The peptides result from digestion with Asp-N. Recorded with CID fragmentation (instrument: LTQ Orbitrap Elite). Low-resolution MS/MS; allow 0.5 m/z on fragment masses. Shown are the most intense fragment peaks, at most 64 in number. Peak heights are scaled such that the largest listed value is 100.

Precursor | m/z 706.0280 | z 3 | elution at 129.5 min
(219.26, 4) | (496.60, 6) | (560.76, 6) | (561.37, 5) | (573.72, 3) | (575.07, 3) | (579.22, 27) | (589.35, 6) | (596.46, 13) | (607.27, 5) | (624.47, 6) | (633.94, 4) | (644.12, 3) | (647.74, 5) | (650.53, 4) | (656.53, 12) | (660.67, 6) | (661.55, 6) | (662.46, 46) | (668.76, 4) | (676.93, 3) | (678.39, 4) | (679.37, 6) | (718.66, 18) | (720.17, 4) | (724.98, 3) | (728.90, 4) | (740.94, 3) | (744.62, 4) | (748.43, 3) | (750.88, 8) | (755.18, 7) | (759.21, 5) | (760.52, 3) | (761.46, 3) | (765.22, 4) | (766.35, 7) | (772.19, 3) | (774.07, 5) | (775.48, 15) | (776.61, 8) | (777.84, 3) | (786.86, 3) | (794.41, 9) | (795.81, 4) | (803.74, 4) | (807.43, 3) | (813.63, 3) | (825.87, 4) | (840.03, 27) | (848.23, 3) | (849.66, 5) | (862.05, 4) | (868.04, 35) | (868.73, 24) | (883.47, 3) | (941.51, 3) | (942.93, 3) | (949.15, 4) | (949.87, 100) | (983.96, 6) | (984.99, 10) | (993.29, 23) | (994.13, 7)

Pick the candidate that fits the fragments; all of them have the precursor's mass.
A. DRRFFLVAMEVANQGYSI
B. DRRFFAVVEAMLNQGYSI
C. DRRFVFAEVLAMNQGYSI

B fits best. b and y ions with a match: 7 for A, 12 for B and 9 for C.

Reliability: 0.99
Matched peaks:
- 219.26: y2 +SI
- 794.41: y7
- 596.46: b10^2+
- 718.66: b12^2+ +ML
- 868.04: b15^2+ +NQG
- 579.22: b15^3+
- 949.87: b16^2+ +Y
- 993.29: b17^2+ +S
- 656.53: b17-18^3+
- 775.48: b13^2+ or b6-18